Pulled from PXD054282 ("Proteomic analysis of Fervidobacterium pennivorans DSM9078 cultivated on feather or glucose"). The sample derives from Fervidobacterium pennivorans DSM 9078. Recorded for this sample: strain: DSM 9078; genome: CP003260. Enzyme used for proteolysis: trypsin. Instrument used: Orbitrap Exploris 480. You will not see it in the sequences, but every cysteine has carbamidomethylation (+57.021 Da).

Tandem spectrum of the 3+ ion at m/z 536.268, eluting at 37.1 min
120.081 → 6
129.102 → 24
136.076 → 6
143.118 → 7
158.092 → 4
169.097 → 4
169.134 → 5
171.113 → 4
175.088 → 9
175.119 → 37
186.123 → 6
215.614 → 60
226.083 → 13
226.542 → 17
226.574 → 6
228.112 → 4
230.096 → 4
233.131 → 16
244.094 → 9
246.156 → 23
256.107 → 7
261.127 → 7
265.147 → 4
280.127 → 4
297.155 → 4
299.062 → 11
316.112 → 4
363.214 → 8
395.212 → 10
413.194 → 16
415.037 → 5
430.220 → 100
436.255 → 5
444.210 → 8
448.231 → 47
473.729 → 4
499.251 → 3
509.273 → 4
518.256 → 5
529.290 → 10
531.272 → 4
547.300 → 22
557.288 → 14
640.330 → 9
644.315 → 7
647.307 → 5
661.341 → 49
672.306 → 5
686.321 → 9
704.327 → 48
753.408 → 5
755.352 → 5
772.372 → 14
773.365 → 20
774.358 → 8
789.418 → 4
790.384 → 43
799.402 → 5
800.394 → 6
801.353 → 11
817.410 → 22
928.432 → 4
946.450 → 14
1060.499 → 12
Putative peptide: M[Oxidation]LKEEGIENVW[Oxidation]AR 90%
Calculated monoisotopic mass: 1605.7821 Da
From protein: Serine-pyruvate aminotransferase/archaeal aspartate aminotransferase (Ferpe_0342, H9UAE0)
Organism: Fervidobacterium pennivorans
Neutral mass: 1605.782 Da
Stretches of unproven order: M1-L2, K3-E5
Fragment annotation: 143.118 = internal-GI-CO, 158.092 = y1-NH3+, 171.113 = internal-GI, 175.119 = y1+, 226.083 = internal-EN-H2O, 233.131 = a2+, 244.094 = internal-EN, 246.156 = y2+, 261.127 = b2+, 316.112 = internal-EEG, 430.220 = y3-H2O+, 444.210 = internal-KEEG, 448.231 = y3+, 473.729 = b8++, 529.290 = y4-H2O+, 547.300 = y4+, 640.330 = b6-CH4SO+, 644.315 = y5-NH3+, 647.307 = b5+, 661.341 = y5+, 686.321 = b6-H2O+, 704.327 = b6+, 753.408 = b7-CH4SO+, 772.372 = y6-H2O+, 789.418 = a7+, 790.384 = y6+, 799.402 = b7-H2O+, 817.410 = b7+, 946.450 = b8+, 1060.499 = b9+